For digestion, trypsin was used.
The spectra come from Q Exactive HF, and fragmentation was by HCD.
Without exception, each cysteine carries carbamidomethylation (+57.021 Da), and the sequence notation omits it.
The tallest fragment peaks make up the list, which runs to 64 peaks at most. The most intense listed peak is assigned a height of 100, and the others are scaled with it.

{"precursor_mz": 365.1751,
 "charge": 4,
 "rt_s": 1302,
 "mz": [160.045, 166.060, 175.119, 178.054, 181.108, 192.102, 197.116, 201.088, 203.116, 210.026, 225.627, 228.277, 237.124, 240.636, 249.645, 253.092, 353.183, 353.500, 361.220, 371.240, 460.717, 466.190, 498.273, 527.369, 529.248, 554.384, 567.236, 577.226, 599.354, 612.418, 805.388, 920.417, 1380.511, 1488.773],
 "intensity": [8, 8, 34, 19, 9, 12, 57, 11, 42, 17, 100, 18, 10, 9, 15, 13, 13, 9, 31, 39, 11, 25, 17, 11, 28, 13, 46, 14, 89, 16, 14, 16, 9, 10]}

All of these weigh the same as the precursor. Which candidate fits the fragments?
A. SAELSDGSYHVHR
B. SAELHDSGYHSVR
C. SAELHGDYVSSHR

B - SAELHDSGYHSVR. For the b and y ions, the match counts are 2 for A, 8 for B and 4 for C.

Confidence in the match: confident
Matched peaks:
175.119,y1
361.220,y3
498.273,y4
249.645,y4 2+
805.388,y7
920.417,y8
460.717,y8 2+
529.248,y9 2+
240.636,y4-H2O 2+